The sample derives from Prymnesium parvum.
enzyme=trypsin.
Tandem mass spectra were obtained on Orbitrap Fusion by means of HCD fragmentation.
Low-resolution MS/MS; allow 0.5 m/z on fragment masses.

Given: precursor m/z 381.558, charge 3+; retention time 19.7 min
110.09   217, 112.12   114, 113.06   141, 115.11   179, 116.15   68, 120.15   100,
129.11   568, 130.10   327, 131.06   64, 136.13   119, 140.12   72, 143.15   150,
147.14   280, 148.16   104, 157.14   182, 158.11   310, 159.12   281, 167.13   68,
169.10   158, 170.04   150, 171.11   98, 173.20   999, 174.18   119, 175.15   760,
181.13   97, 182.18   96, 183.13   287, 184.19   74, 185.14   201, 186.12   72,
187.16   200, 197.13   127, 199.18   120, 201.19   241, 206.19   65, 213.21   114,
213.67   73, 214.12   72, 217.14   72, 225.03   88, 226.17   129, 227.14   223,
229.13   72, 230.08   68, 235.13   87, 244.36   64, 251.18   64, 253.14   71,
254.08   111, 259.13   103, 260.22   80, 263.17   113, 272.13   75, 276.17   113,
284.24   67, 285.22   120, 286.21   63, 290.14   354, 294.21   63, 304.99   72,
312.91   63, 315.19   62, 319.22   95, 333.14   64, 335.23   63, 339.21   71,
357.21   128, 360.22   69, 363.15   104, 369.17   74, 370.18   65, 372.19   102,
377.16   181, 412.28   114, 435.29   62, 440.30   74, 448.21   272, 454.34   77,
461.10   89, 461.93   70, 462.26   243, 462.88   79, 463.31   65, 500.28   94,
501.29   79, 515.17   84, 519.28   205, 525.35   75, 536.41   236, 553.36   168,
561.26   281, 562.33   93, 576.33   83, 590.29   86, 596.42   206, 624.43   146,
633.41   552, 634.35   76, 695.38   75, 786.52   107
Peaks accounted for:
175.15: y1 +R
276.17: y2 +T
377.16: y3 +T
448.21: y4 +A
519.28: y5 +A
590.29: y6 +A
786.52: y8 +PV
201.19: b2 +LS
357.21: b3 +R
454.34: b4 +P
553.36: b5 +V
624.43: b6 +A
695.38: b7 +A
157.14: y1-H2O
158.11: y1-NH3
259.13: y2-NH3
360.22: y3-NH3
183.13: b2-H2O
173.20: a2
Assignment: LSRPVAAATTR
Reliability: confident, 99%
Molecular formula: C48H87N17O15
Monoisotopic mass: 1141.6568 Da
Explained intensity: 31%
Protein: glutathione synthase (AB1Y20_020911, A0AB34JI61)
Position in protein: 173-183
Order not shown by the fragments: L1-S2